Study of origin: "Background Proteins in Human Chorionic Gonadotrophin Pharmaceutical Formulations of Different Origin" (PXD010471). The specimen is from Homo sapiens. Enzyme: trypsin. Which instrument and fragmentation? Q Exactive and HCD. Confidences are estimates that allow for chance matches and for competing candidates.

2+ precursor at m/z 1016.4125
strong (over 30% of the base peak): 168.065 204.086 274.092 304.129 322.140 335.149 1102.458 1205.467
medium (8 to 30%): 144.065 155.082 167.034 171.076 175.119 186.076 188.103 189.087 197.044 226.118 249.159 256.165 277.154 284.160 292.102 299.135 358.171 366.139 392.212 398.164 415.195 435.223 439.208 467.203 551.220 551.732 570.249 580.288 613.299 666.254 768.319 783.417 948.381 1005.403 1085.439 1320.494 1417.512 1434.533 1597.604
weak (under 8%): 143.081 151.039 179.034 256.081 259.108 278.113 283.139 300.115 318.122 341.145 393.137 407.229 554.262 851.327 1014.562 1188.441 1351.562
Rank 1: TYLYNDC(cam)PGPGQDTDC(cam)R, 99%
Precursor mass error: +0.3 ppm
Cleavages seen: 8 of 16
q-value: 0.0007
Protein: Tumor necrosis factor receptor superfamily member 1A (TNFRSF1A, P19438)
Location: 66-82
Observed mass: 2030.810 Da
Stretches of unproven order: T1-C7, G11-Q12, T14-D15
Assigned peaks:
y1+: 175.119
internal-PGQ: 283.139
y2-NH3+: 318.122
y2+: 335.149
internal-YND: 393.137
internal-PGQD: 398.164
y4+: 551.220
y10++: 551.732
internal-YLYN: 554.262
y5+: 666.254
y7+: 851.327
y8+: 948.381
y9+: 1005.403
y10-NH3+: 1085.439
y10+: 1102.458